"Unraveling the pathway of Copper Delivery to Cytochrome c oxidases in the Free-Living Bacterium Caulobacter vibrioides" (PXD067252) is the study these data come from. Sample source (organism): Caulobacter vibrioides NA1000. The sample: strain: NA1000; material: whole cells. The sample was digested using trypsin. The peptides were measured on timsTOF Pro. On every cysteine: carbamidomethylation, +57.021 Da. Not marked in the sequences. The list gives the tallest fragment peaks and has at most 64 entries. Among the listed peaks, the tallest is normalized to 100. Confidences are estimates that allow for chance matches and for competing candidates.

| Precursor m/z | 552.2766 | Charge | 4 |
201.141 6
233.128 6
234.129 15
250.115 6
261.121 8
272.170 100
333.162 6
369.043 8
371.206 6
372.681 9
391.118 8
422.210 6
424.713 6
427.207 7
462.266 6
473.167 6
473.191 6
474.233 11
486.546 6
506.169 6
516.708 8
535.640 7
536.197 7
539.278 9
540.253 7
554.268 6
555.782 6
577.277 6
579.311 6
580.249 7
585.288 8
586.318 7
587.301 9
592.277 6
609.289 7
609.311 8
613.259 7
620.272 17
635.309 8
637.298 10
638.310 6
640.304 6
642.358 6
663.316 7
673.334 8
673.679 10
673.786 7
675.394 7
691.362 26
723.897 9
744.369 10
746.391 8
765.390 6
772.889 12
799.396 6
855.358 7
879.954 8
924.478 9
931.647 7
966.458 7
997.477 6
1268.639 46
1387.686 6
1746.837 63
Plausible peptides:
1. TSPYVNYLVGRPDNKDDPR - probable, 90%
Elemental formula: C96H148N28O32
Theoretical neutral mass: 2205.0814 Da
Explained intensity: 35%
Bonds covered: 7 of 18
From protein: Lipoprotein (CCNA_02747, A0A0H3CD03)
Residues: 223-241
Taxon: Caulobacter vibrioides
Observed mass: 2205.077 Da
Fragment annotation:
201.141 6 unassigned
233.128 6 unassigned
234.129 15 unassigned
250.115 6 unassigned
261.121 8 unassigned
272.170 100 y_2
333.162 6 unassigned
369.043 8 unassigned
371.206 6 unassigned
372.681 9 y_6^2
391.118 8 unassigned
422.210 6 unassigned
424.713 6 unassigned
427.207 7 unassigned
462.266 6 unassigned
473.167 6 unassigned
473.191 6 unassigned
474.233 11 int PYVN
486.546 6 unassigned
506.169 6 unassigned
516.708 8 unassigned
535.640 7 unassigned
536.197 7 unassigned
539.278 9 unassigned
540.253 7 unassigned
554.268 6 unassigned
555.782 6 unassigned
577.277 6 unassigned
579.311 6 unassigned
580.249 7 unassigned
585.288 8 y_10^2
586.318 7 unassigned
587.301 9 unassigned
592.277 6 unassigned
609.289 7 unassigned
609.311 8 unassigned
613.259 7 unassigned
620.272 17 unassigned
635.309 8 unassigned
637.298 10 int PYVNY
638.310 6 unassigned
640.304 6 unassigned
642.358 6 unassigned
663.316 7 unassigned
673.334 8 y_17^3
673.679 10 unassigned
673.786 7 unassigned
675.394 7 unassigned
691.362 26 y_12^2
723.897 9 unassigned
744.369 10 y_6
746.391 8 unassigned
765.390 6 unassigned
772.889 12 y_13^2
799.396 6 unassigned
855.358 7 unassigned
879.954 8 unassigned
924.478 9 unassigned
931.647 7 unassigned
966.458 7 unassigned
997.477 6 unassigned
1268.639 46 y_11
1387.686 6 unassigned
1746.837 63 unassigned